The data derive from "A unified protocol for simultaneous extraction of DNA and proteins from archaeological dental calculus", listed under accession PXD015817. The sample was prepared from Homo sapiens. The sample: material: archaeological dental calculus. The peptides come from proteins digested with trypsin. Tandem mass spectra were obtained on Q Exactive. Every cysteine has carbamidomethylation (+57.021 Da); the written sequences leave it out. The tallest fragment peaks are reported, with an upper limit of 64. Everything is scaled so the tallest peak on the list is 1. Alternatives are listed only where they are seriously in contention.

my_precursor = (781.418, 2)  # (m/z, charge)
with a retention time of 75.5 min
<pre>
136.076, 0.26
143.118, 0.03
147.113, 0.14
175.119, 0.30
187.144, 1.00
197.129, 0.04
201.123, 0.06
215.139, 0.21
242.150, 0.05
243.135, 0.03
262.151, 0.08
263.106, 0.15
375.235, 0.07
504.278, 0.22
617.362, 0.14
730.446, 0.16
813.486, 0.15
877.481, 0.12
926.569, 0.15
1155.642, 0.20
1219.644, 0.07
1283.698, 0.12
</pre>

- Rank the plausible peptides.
  TIQNDIM[Oxidation]LLQ[Deamidated]LSR (secure)

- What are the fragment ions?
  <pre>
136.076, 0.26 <unknown>
143.118, 0.03 <unknown>
147.113, 0.14 <unknown>
175.119, 0.30 <y1+>
187.144, 1.00 <a2+>
197.129, 0.04 <b2-H2O+>
201.123, 0.06 <internal LS>
215.139, 0.21 <b2+>
242.150, 0.05 <internal IQ>
243.135, 0.03 <internal LQ[Deamidated]>
262.151, 0.08 <y2+>
263.106, 0.15 <unknown>
375.235, 0.07 <y3+>
504.278, 0.22 <y4+>
617.362, 0.14 <y5+>
730.446, 0.16 <y6+>
813.486, 0.15 <y7-CH4SO+>
877.481, 0.12 <y7+>
926.569, 0.15 <y8-CH4SO+>
1155.642, 0.20 <y10-CH4SO+>
1219.644, 0.07 <y10+>
1283.698, 0.12 <y11-CH4SO+>
</pre>

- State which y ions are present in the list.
  y1, y2, y3, y4, y5, y6, y7 and y10.

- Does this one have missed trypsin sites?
  There are none.

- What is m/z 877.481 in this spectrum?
  The ion y7+ gives the peak at m/z 877.481; it corresponds to the last 7 residues (MLLQLSR), charge 1+.